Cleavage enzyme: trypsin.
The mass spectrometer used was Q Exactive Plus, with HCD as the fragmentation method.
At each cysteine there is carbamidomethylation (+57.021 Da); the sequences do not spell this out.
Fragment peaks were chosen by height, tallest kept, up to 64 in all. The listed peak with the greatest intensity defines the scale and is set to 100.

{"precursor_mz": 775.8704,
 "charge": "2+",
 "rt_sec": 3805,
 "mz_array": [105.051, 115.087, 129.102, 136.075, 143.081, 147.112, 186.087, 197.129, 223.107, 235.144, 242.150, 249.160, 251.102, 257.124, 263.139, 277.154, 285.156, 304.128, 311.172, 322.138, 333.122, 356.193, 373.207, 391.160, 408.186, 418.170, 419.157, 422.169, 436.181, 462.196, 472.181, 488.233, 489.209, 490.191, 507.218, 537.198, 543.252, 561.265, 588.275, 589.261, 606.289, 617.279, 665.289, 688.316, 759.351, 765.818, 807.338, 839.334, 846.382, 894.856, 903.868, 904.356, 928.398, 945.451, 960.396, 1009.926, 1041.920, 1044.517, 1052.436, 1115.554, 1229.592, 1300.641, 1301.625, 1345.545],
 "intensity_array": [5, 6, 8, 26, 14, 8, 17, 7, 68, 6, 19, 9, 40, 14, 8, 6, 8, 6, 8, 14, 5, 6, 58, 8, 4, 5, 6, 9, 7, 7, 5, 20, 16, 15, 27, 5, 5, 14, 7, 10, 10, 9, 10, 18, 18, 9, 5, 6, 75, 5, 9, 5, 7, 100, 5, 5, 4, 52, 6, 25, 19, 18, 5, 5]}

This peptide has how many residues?
15 residues in total.

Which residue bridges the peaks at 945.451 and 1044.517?
The residue matching the gap of 99.066 is valine (V), residue mass 99.068.

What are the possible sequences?
SYANAVVSAAEDPEK (prob. 0.99)

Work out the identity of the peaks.
129.10: y1-H2O
136.08: imm(Y)
147.11: y1
186.09: internal AN
223.11: a2
251.10: b2
257.12: internal ANA
285.16: internal NAV
304.13: b3-H2O
322.14: b3
356.19: internal ANAV
373.21: y3
408.19: a4
418.17: b4-H2O
419.16: b4-NH3
436.18: b4
488.23: y4
489.21: b5-H2O
490.19: b5-NH3
507.22: b5
588.28: b6-H2O
589.26: b6-NH3
606.29: b6
617.28: y5
688.32: y6
759.35: y7
846.38: y8
945.45: y9
1044.52: y10
1115.55: y11
1229.59: y12
1300.64: y13
Likely co-fragmented peptide: AAVYLEM[Oxidation]GQYENCIKDCDK/3 at m/z 775.01, with b2 143.08, b3 242.15, y3 422.17, y4 537.20, y5 665.29